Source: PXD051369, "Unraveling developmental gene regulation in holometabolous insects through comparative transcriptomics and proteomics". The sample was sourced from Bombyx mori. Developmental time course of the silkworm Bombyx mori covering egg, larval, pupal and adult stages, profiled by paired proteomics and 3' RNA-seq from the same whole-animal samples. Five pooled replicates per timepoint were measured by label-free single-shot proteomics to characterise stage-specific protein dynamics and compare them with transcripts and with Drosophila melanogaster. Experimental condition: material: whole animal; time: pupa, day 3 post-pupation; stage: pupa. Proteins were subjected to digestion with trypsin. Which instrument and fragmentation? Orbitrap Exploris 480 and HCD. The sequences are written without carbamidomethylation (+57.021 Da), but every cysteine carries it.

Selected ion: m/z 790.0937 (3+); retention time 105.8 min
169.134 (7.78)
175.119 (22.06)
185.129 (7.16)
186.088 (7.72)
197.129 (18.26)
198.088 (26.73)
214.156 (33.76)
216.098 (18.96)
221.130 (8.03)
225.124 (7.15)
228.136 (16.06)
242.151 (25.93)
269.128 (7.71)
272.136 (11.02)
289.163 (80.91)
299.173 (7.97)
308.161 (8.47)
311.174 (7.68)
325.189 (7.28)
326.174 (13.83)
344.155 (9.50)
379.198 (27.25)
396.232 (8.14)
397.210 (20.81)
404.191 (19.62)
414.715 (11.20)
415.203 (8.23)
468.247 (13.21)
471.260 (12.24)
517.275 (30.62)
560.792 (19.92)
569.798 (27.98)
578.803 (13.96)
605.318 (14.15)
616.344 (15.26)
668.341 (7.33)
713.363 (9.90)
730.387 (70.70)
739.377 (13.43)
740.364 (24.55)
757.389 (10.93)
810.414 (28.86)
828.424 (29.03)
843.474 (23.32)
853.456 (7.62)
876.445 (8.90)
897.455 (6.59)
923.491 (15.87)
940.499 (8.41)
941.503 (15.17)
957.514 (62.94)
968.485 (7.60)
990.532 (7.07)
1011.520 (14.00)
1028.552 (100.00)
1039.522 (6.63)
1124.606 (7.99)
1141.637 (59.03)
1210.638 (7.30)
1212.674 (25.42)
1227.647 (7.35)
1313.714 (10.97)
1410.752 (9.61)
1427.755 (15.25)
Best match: QLTAASNAAINTAIANINVIDNR
ID confidence: 99%
Mods: none | Precursor mass error: +3.6 ppm | Share of listed intensity explained: 78% | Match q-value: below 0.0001
Marked peaks:
mz,ion
175.12,y1
185.13,int AI
186.09,int NA
198.09,int NT-H2O
214.16,a2
216.10,int NT
225.12,b2-NH3
228.14,int IN
242.15,b2
272.14,y2-NH3
289.16,y2
299.17,int AIN
325.19,b3-H2O
326.17,b3-NH3
344.16,int AASN
397.21,b4-NH3
404.19,y3
468.25,b5-NH3
517.28,y4
616.34,y5
668.34,b7-H2O
713.36,y6-NH3
730.39,y6
739.38,b8-H2O
740.36,b8-NH3
757.39,b8
810.41,b9-H2O
828.42,b9
843.47,y7
923.49,b10-H2O
941.50,b10
957.51,y8
1011.52,y9-NH3
1028.55,y9
1124.61,y10-NH3
1141.64,y10
1212.67,y11
1227.65,b13
1313.71,y12
1427.76,y13